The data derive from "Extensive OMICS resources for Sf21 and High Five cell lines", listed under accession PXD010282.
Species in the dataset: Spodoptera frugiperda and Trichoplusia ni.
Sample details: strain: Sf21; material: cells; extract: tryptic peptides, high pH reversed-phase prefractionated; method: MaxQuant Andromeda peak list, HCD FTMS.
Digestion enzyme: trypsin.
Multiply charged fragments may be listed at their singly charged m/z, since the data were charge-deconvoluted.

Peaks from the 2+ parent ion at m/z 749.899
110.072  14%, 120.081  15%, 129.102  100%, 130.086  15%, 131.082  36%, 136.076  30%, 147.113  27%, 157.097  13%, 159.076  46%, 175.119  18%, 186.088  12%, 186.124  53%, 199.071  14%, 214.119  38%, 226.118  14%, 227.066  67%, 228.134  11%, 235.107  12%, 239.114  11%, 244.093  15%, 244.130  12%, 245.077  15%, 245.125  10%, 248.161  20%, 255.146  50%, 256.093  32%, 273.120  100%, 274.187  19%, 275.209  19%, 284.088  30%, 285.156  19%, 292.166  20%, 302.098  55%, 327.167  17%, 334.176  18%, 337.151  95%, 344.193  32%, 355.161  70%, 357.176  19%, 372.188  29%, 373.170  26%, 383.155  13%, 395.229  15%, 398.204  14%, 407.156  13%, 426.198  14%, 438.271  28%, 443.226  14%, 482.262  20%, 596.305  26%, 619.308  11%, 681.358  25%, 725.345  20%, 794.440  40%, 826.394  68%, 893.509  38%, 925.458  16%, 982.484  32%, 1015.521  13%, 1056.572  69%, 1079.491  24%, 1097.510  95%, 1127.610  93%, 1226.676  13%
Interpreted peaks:
129.102	y1-H2O
130.086	y1-NH3
131.082	a2
136.076	imm. Y
147.113	y1
159.076	b2
245.125	a3
256.093	b3-NH3
273.120	b3
275.209	y2
285.156	int ANV
334.176	int VAY
344.193	a4
355.161	b4-NH3
357.176	int LNE
372.188	b4
407.156	int NEY
426.198	b5-NH3
438.271	y3
443.226	b5
681.358	y5
794.440	y6
893.509	y7
1056.572	y8
1127.610	y9
1226.676	y10
Sequences that fit:
  SANVAYVLNEYKK, 0.99
Calculated monoisotopic mass: 1497.7827 Da; Order taken from the database: S1-A2, N9-E10